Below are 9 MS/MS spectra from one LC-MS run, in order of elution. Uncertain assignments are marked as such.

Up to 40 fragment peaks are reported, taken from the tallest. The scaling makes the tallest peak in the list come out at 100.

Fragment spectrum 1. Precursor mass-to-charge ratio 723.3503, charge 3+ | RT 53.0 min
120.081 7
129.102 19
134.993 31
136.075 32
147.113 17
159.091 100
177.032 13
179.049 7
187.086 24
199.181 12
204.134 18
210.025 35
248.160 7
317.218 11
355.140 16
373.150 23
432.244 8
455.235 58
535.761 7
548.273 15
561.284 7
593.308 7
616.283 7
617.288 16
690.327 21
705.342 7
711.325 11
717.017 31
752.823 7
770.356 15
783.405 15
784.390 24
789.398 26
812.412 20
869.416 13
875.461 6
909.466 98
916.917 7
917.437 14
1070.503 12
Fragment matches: y1 at 147.113; y2 at 204.134; y3 at 317.218; y4 at 432.244; y5 at 561.284; y6 at 690.327; y7 at 789.398; y1-H2O at 129.102; b5-NH3 at 616.283; b7-NH3 at 770.356; b10-NH3 at 1070.503; b11-NH3^2 at 617.288; b16-H2O^2 at 916.917; precursor-H2O^3 at 717.017; imm. Y at 136.075
Call: QQGRYPGVSNYQVEEDIGK as its M+1 isotope [favoured, 75%]

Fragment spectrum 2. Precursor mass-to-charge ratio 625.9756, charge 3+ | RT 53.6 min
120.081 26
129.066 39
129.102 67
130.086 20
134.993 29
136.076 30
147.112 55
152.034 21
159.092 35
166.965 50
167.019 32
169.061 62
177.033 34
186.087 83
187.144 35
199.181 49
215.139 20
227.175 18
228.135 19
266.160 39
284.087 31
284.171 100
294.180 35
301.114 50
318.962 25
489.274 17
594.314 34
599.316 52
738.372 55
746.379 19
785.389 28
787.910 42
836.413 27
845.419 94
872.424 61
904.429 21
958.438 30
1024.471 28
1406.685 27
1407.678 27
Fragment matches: y1 at 147.112; y2 at 284.171; y5 at 599.316; y6 at 785.389; y7 at 872.424; y12^2 at 738.372; y13^2 at 787.910; y14^2 at 845.419; b2 at 186.087; b3 at 301.114; b8 at 904.429; y1-H2O at 129.102; y1-NH3 at 130.086; y2-H2O at 266.160; y14-H2O^2 at 836.413; b2-NH3 at 169.061; b3-NH3 at 284.087; internal QV at 228.135; imm. Y at 136.076; imm. W at 159.092
Call: GQDVGRYQVSWSLDHK as its M+1 isotope [probable, 90%]

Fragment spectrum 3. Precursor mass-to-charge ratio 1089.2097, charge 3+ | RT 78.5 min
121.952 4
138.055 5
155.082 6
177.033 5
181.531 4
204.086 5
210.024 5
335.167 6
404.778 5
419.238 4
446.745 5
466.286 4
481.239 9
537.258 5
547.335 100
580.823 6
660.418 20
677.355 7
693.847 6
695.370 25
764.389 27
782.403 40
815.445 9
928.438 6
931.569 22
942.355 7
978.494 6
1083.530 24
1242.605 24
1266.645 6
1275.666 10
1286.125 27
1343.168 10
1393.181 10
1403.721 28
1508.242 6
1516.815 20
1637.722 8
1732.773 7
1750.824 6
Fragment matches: y4 at 547.335; y5 at 660.418; y8 at 931.569; y8^2 at 466.286; y10^2 at 580.823; y11 at 1275.666; y12 at 1403.721; y13 at 1516.815; y14^2 at 815.445; y22^2 at 1242.605; y23^2 at 1286.125; y25^2 at 1393.181; b2 at 155.082; b5 at 481.239; b7 at 695.370; b8 at 782.403; y12-NH3^2 at 693.847; y17-NH3^2 at 978.494; b4-H2O at 335.167; b7-H2O at 677.355; b8-H2O at 764.389; b17-NH3 at 1732.773; precursor-NH3^3 at 1083.530
Call: PGPTQTLSPNGENNNDIIQDNN[Deamidated]GTIIPFRK [probable, 85%]

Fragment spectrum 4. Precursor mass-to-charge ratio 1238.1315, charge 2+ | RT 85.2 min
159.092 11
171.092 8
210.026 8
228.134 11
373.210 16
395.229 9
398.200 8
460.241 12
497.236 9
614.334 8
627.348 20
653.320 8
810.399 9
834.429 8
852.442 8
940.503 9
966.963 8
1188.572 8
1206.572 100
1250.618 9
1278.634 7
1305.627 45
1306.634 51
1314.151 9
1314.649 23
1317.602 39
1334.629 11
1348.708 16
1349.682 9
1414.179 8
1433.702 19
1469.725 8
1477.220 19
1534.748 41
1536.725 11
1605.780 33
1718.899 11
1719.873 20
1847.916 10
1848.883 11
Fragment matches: y3 at 395.229; y6 at 810.399; y10 at 1206.572; y11 at 1334.629; y12 at 1433.702; y13 at 1534.748; y14 at 1605.780; y16 at 1847.916; b2 at 228.134; b6 at 627.348; b9 at 940.503; y10-H2O at 1188.572; y11-NH3 at 1317.602; b5-NH3 at 497.236; b8-NH3 at 852.442; b13-NH3 at 1348.708
Call: LNATNIELATVQPGQNFHMFTK as its M+1 isotope [probable, 90%]

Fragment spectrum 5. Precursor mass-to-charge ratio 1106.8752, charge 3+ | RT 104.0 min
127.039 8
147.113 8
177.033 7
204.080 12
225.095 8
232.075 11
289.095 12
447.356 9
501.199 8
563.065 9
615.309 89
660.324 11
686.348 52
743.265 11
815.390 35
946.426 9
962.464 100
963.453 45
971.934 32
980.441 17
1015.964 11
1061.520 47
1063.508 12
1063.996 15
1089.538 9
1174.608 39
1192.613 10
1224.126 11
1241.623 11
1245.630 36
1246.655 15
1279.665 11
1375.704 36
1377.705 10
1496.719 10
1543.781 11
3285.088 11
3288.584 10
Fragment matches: y1 at 147.113; y5 at 615.309; y6 at 686.348; y7 at 815.390; y8 at 962.464; y9 at 1061.520; y10 at 1174.608; y11 at 1245.630; y23^2 at 1279.665; y28^2 at 1543.781; b2 at 232.075; b3 at 289.095; b18^2 at 980.441; b7-NH3 at 743.265; b18-NH3^2 at 971.934; b20-H2O^2 at 1063.508; b20-NH3^2 at 1063.996; a2 at 204.080
Call: C[Carbamidomethyl]AGNEDIITLRAEDNADTLALVFEAPNQEK as its M+1 isotope [probable, 90%]

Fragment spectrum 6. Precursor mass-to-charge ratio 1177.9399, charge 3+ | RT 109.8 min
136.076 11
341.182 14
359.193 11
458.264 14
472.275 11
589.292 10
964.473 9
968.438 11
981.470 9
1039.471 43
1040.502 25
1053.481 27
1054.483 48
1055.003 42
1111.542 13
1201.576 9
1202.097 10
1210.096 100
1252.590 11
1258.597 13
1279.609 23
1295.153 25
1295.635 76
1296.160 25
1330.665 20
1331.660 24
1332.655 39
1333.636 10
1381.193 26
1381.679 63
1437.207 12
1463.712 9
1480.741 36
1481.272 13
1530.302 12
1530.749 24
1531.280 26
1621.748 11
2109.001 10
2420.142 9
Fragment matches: y8 at 1053.481; y18^2 at 1054.483; y21^2 at 1210.096; y23^2 at 1295.153; y24^2 at 1330.665; y25^2 at 1381.193; y27^2 at 1480.741; y28^2 at 1530.302; b4 at 359.193; b5 at 472.275; y21-NH3^2 at 1201.576; b4-H2O at 341.182
Call: IASSIVAQTAGIPTLPWSGSGLRVDWQENDFSK as its M+1 isotope [probable, 90%]

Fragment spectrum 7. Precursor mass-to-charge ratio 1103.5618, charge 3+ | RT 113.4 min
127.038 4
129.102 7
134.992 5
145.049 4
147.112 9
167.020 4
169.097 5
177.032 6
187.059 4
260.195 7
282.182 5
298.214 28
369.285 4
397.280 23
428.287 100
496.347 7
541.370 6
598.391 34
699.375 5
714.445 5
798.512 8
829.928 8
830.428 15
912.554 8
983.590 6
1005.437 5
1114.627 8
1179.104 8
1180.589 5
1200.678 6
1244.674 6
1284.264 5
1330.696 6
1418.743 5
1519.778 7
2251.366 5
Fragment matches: y1 at 147.112; y2 at 260.195; y4 at 428.287; y5 at 541.370; y6 at 598.391; y8 at 798.512; y9 at 912.554; y10 at 983.590; y11 at 1114.627; b3 at 298.214; b4 at 397.280; b5 at 496.347; b7 at 714.445; b12 at 1330.696; b15^2 at 829.928; y1-H2O at 129.102; a4 at 369.285; internal PA at 169.097; internal LPA at 282.182; b15^2 13C at 830.428
Call: AILVVFANKQDMEQAMTSSEMANSLGLPALK as its M+1 isotope [favoured, 70%] or AILVVFAN[Deamidated]KQDMEQAMTSSEMANSLGLPALK [outside chance, 10%] or AILVVFANKQ[Deamidated]DMEQAMTSSEMANSLGLPALK [outside chance, 5%]

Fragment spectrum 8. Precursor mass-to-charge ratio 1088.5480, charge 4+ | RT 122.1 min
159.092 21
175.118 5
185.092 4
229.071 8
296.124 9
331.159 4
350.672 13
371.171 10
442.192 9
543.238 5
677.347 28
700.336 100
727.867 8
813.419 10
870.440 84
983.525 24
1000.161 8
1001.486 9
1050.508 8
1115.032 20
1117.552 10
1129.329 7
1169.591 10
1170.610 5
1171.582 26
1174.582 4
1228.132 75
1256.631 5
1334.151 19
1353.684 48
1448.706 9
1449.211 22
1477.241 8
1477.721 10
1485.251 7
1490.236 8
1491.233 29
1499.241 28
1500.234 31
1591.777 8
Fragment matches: y1 at 175.118; y6 at 700.336; y6^2 at 350.672; y7 at 813.419; y8 at 870.440; y9 at 983.525; y10 at 1169.591; y11 at 1256.631; y12 at 1353.684; y12^2 at 677.347; y13^2 at 727.867; b17^2 at 1050.508; b18^2 at 1115.032; b19^2 at 1171.582; b20^2 at 1228.132; b22^2 at 1334.151; b24^2 at 1448.706; b25^2 at 1499.241; y20-NH3^2 at 1117.552; b25-H2O^2 at 1490.236; internal PS at 185.092; internal TQT at 331.159; internal PSW at 371.171; internal PDTQ at 442.192; internal PDTQT at 543.238; imm. W at 159.092; b24^2 13C at 1449.211
Call: DIQMPDGIRREEFVQWVELLPDTQTPSWLGLPNNAER as its M+1 isotope [probable, 90%]

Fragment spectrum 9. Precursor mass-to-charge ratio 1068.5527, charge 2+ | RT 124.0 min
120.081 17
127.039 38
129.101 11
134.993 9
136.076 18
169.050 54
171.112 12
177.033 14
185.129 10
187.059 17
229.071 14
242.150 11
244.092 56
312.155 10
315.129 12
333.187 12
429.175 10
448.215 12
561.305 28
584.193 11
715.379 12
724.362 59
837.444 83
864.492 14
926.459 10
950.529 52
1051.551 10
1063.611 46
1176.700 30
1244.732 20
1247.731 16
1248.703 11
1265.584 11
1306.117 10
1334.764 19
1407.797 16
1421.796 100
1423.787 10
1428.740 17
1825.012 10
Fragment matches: y3 at 333.187; y4 at 448.215; y6 at 724.362; y7 at 837.444; y8 at 950.529; y9 at 1063.611; y10 at 1176.700; y11 at 1247.731; y12 at 1334.764; y13 at 1421.796; b2 at 244.092; b3 at 315.129; b4 at 429.175; b6-NH3 at 584.193; internal GL at 171.112; internal AL at 185.129; imm. Y at 136.076
Call: DQANDGLSSALLILYLDSAR as its M+1 isotope [probable, 90%]

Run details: Origin (species): Homo sapiens. Sample conditions: strain: HEK293; material: cells; method: affinity purification LC-MS/MS, Q Exactive. Protease: trypsin. The spectra were recorded with HCD fragmentation.